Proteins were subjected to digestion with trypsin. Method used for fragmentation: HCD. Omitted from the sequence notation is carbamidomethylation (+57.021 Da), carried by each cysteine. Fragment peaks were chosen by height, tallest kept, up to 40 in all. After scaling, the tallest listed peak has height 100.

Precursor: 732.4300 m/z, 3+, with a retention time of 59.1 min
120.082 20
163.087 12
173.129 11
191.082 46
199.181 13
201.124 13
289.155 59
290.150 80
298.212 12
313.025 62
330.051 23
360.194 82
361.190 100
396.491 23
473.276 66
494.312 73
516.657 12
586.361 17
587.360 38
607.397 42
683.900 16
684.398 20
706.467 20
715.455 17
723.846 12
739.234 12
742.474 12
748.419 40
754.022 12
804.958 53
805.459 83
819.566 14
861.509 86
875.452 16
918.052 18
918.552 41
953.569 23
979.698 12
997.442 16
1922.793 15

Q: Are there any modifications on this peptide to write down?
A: Yes. What should be reported: carbamylation on the N-terminus.

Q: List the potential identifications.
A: [Carbamyl]-FVAIIIEASGGGAFLVLPLHK, 99%

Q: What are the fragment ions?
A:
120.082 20 F immonium
163.087 12 a1+
173.129 11 ?
191.082 46 b1+
199.181 13 ?
201.124 13 ?
289.155 59 ?
290.150 80 b2+
298.212 12 int(AII)
313.025 62 ?
330.051 23 ?
360.194 82 ?
361.190 100 b3+
396.491 23 ?
473.276 66 ?
494.312 73 y4+
516.657 12 ?
586.361 17 ?
587.360 38 b5+
607.397 42 y5+
683.900 16 y14++
684.398 20 y14++ 13C
706.467 20 y6+
715.455 17 ?
723.846 12 ?
739.234 12 ?
742.474 12 ?
748.419 40 y15++
754.022 12 ?
804.958 53 y16++
805.459 83 y16++ 13C
819.566 14 ?
861.509 86 y17++
875.452 16 ?
918.052 18 y18++
918.552 41 ?
953.569 23 y19++
979.698 12 ?
997.442 16 ?
1922.793 15 ?

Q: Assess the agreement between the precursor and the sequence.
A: The m/z should be 732.4244 in theory, so the error is +7.6 ppm.

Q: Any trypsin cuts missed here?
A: No site was missed.